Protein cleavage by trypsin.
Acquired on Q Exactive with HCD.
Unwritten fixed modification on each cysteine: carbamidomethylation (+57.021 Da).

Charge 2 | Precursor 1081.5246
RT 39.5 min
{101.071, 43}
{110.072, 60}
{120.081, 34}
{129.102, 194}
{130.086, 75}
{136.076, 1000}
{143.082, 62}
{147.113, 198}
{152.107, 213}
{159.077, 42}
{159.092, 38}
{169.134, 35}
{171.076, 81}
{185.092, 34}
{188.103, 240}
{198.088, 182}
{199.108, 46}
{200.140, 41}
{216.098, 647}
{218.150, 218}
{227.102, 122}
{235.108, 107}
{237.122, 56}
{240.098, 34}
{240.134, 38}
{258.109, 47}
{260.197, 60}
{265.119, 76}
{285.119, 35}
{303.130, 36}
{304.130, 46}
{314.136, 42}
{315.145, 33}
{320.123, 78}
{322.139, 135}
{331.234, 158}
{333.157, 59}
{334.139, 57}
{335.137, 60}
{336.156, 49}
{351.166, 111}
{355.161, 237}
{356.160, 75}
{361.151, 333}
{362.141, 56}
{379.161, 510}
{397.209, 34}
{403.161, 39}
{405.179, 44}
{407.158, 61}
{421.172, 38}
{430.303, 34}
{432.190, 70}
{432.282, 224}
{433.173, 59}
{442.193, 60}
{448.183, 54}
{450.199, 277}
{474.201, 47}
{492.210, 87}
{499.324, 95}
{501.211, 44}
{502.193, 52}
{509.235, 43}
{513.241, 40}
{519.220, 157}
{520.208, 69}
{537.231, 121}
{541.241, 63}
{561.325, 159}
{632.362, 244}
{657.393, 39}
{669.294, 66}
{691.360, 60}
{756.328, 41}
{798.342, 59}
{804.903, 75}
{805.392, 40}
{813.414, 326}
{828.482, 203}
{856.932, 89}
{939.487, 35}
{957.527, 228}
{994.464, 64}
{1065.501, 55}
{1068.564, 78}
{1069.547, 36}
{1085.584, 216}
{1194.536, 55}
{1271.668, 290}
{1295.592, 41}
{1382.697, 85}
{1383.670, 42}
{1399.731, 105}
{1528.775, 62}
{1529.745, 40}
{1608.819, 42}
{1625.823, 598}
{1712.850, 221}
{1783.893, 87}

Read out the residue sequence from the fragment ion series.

With a charge of 2+, the precursor at m/z 1081.5246 amounts to 2161.035 Da as a neutral molecule.

Reading the y ions from the C-terminus, with water plus a proton (19.018) as the start:
y1 147.113: +128.095 = K
y2 218.150: +71.037 = A
y3 331.234: +113.084 = L/I
y4 432.282: +101.048 = T
y5 561.325: +129.043 = E
y6 632.362: +71.037 = A
y(n) 828.482: +196.120 = possibly P + V
y(n) 957.527: +129.045 = E
y(n) 1085.584: +128.057 = Q
y(n) 1271.668: +186.084 = W
y(n) 1399.731: +128.063 = Q
y(n) 1528.775: +129.044 = E
y(n) 1625.823: +97.048 = P
y(n) 1712.850: +87.027 = S
y(n) 1783.893: +71.043 = A
Gap between the last y ion and the whole peptide (MH+): 378.15 = a gap of unknown composition

The b series is read from the N-terminus and starts from a proton (1.007):
b2 216.098: +215.091 = possibly N + T, or Q + S
b3 379.161: +163.063 = Y
b4 450.199: +71.038 = A
b5 537.231: +87.032 = S

Combined: [215.091]YASPEQWQE[196.120]AETLAK. These steps give only the mass of each gap. L stands for leucine or isoleucine, which have the same mass.

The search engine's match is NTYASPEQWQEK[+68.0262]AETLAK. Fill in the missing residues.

215.091 Da is NT, whose residues add up to 215.091.
196.120 Da is K[+68.0262], whose residues add up to 196.121.
Total: 2161.033 Da calculated, 2161.035 Da from the precursor.

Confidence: 99%
Ions assigned: 136.076 imm(Y); 216.098 b2; 1625.823 y13; 379.161 b3; 361.151 b3-H2O; 813.414 y13++; 1271.668 y10; 450.199 b4; 632.362 y6; 188.103 a2; 355.161 int(PEQ); 957.527 y8; 432.282 y4; 1712.850 y14; 218.150 y2; 1085.584 y9; 828.482 y7; 147.113 y1; 129.102 y1-H2O; 198.088 b2-H2O; 561.325 y5; 331.234 y3; 519.220 b5-H2O; 322.139 int(YAS); 227.102 int(PE); 537.231 b5; 351.166 a3; 235.108 int(YA); 1399.731 y11; 856.932 y14++; 1783.893 y15; 1382.697 y11-NH3; 1068.564 y9-NH3; 265.119 int(TY); 804.903 y13-NH3++; 130.086 y1-NH3; 432.190 b4-H2O; 520.208 b5-NH3; 541.241 int(PEQW); 1528.775 y12; 442.193 int(SPEQ); 691.360 y11-H2O++; 433.173 b4-NH3; 798.342 int(PEQWQE); 237.122 int(TY-CO); 336.156 int(TYA); 258.109 int(EQ); 199.108 int(PE-CO); 304.130 int(YAS-H2O); 509.235 a5; 101.071 imm(Q); 159.077 int(AS); 314.136 int(SPE); 200.140 y2-H2O; 159.092 imm(W); 240.098 int(EQ-H2O); 397.209 int(EK[+68.0262]A); 185.092 int(SP); 315.145 int(QW)